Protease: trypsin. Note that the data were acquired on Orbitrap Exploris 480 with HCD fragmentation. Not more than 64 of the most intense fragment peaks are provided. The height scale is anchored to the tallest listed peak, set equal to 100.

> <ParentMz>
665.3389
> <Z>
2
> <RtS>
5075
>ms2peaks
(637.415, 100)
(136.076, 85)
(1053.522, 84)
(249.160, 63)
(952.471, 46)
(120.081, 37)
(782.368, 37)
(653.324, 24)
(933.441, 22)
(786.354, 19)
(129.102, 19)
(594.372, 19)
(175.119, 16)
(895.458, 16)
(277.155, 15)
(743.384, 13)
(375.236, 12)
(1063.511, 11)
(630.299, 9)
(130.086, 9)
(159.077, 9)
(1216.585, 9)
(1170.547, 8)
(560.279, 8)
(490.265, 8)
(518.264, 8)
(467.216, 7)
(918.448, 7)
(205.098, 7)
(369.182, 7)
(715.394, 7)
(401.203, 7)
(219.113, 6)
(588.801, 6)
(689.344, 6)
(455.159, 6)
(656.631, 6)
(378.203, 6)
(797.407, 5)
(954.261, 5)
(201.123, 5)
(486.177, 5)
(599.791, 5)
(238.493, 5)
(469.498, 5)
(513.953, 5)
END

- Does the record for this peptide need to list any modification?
  No, none to report.

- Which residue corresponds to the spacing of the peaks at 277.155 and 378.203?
  Gap: 101.048 | Match: threonine (T) | Residue mass: 101.048

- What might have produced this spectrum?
  LYTGLEYDLSR, 99%

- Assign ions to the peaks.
  m/z 136.08: Imm-Y
m/z 1053.52: y9
m/z 249.16: a2
m/z 952.47: y8
m/z 782.37: y6
m/z 653.32: y5
m/z 175.12: y1
m/z 895.46: y7
m/z 277.16: b2
m/z 375.24: y3
m/z 159.08: int(TG)
m/z 1216.59: y10
m/z 490.27: y4
m/z 518.26: y9-H2O++
m/z 401.20: int(TGLE)
m/z 378.20: b3
m/z 201.12: int(LS)
m/z 599.79: y10-H2O++